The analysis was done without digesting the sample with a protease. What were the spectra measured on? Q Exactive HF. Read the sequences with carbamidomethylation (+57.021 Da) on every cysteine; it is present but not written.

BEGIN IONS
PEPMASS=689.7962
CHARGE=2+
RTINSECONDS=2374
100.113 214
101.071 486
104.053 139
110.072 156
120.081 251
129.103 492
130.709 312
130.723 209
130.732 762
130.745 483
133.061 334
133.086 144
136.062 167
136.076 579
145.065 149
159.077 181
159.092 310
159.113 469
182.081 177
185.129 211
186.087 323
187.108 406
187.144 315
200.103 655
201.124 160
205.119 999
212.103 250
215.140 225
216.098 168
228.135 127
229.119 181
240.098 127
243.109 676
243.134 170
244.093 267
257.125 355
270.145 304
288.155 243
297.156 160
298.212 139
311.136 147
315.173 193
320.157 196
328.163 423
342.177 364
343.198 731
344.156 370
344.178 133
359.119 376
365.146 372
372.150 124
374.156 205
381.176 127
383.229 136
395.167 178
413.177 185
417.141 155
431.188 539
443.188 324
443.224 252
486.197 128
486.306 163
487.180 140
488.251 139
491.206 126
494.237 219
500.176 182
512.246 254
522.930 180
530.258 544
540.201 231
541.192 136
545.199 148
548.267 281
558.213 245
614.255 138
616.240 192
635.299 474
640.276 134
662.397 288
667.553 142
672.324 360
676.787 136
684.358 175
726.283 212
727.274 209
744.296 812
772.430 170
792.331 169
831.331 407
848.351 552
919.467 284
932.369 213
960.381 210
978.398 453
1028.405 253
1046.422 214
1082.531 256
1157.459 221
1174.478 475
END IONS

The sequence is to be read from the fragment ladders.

A precursor at m/z 689.7962 with charge 2+ means a neutral mass of 1377.578 Da.

From the C-terminus, the y series, with water plus one proton (19.018) as its origin:
y2 205.119: +186.101 = a gap (could be S + V, in either order)
y? 548.267: +343.148 = a gap, left open
y? 635.299: +87.032 = S
Difference between MH+ and the last y ion: 743.29 = a gap, left open

b ladder (N-terminus first), start = proton (1.007):
b2 200.103: +199.096 = a gap (could be A + Q, in either order)
b3 328.163: +128.060 = Q
b4 443.188: +115.025 = D
b5 558.213: +115.025 = D
b6 744.296: +186.083 = W
b7 831.331: +87.035 = S
b8 932.369: +101.038 = T
b? 1046.422: +114.053 = a gap consistent with N, or G + G
b? 1174.478: +128.056 = Q
Last b -> MH+ - H2O (whole peptide): 186.10 = a gap (could be W, or S + V, in either order)

Sequence with mass gaps: (199.096 Da)QDDWST(114.053 Da)Q(186.101 Da).

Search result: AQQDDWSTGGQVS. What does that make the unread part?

The gap of 199.096 is AQ, calculated 199.096.
The gap of 114.053 is GG, calculated 114.043.
The gap of 186.101 is VS, calculated 186.100.
Whole peptide: calculated 1377.580 Da, measured 1377.578.

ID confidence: confident
Peak assignments: 205.119 [y2 +VS] | 548.267 [y6] | 635.299 [y7 +S] | 200.103 [b2 +AQ] | 328.163 [b3 +Q] | 443.188 [b4 +D] | 558.213 [b5 +D] | 744.296 [b6 +W] | 831.331 [b7 +S] | 932.369 [b8 +T] | 1046.422 [b10 +GG] | 1174.478 [b11 +Q] | 187.108 [y2-18] | 530.258 [y6-18] | 311.136 [b3-17] | 540.201 [b5-18] | 541.192 [b5-17] | 726.283 [b6-18] | 727.274 [b6-17] | 1028.405 [b10-18] | 1157.459 [b11-17] | 216.098 [TGG internal] | 243.109 [GGQ internal] | 342.177 [GGQV internal] | 344.156 [TGGQ internal] | 359.119 [QDD internal] | 372.150 [QQD internal] | 417.141 [DDW internal] | 487.180 [QQDD internal] | 545.199 [QDDW internal] | 101.071 [Q immonium] | 159.092 [W immonium]